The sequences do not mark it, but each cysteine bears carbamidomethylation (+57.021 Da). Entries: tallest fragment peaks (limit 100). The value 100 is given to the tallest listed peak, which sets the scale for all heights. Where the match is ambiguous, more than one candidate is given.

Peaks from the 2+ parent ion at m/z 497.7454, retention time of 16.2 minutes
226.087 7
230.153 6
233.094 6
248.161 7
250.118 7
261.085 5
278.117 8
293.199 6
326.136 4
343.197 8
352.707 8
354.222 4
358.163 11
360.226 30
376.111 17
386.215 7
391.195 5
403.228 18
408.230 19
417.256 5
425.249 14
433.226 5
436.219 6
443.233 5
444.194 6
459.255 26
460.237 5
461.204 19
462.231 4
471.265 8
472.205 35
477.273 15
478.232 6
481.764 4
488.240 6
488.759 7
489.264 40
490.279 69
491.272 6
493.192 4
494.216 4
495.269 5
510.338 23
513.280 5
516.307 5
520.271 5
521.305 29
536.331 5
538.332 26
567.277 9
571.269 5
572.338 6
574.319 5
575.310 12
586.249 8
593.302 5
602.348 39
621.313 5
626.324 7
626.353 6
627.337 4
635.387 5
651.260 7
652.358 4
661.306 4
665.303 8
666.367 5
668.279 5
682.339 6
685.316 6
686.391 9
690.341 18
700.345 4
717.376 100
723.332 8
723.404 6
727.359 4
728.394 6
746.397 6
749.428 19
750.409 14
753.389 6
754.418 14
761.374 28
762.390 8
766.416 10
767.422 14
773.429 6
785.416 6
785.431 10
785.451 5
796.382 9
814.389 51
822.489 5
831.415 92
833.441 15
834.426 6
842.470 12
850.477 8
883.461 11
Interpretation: YNDLENVK, high
Molecular formula: C43H67N11O16
Calculated monoisotopic mass: 993.4767 Da
Mass error: -0.5 ppm
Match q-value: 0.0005
Neutral mass: 993.476 Da
Order not shown by the fragments: N6-K8
Fragment matches:
250.118 → a2
261.085 → b2-NH3
278.117 → b2
343.197 → y3-NH3
360.226 → y3
376.111 → b3-NH3
472.205 → internal-NDLE
489.264 → y4
602.348 → y5
700.345 → y6-NH3
717.376 → y6
814.389 → y7-NH3
831.415 → y7

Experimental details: Derived from Flavobacterium sp. F52. Sample conditions: material: whole cells; medium: minimal A medium with glucose. Enzymatic digestion was performed using trypsin. MS instrument: Orbitrap Fusion.